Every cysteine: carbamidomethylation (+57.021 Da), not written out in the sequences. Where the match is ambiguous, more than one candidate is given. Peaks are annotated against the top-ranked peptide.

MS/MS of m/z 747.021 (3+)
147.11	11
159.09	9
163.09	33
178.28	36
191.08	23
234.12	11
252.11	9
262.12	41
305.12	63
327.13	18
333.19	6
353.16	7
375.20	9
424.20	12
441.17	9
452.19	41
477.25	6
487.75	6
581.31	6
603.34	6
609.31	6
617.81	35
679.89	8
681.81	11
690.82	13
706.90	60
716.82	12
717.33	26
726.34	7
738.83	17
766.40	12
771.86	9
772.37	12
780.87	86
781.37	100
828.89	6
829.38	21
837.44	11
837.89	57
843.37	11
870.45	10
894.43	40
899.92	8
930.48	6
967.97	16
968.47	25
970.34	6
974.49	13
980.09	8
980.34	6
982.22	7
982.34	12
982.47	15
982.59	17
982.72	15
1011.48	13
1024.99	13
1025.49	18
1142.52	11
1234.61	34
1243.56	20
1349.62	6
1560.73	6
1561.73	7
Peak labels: y1 +K 147.11, y4 +YRH 603.34, y5 +Y 766.40, y6 +A 837.44, y7 +H 974.49, y7^2 487.75, y9 +PY 1234.61, y9^2 617.81, y12 +PND 1560.73, y12^2 780.87, y13^2 +N 837.89, y14^2 +L 894.43, y15^2 +F 967.97, y16^2 +N 1024.99, b1 +[Carbamyl]-F 191.08, b2 +N 305.12, b3 +F 452.19, y12-H2O^2 771.86, y13-H2O^2 828.89, y13-NH3^2 829.38, a1 163.09, a3 424.20, internal NF-CO 234.12, internal NF 262.12, internal PND 327.13, internal NFL 375.20, internal NPND 441.17, y12-H2O^2 iso1 772.37, y12^2 iso1 781.37, y15^2 iso1 968.47, y16^2 iso1 1025.49, y12 iso1 1561.73
Putative IDs:
1. [Carbamyl]-FNFLNPNDPYHAYYRHK: probable, 90%
Intensity explained: 66%; Precursor neutral mass: 2238.041 Da

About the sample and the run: Organisms in this study: Homo sapiens and Mus musculus. The sample: genotype: JMJD5 wild type. The sample was digested using trypsin. Instrument and fragmentation method: Orbitrap Fusion Lumos, HCD.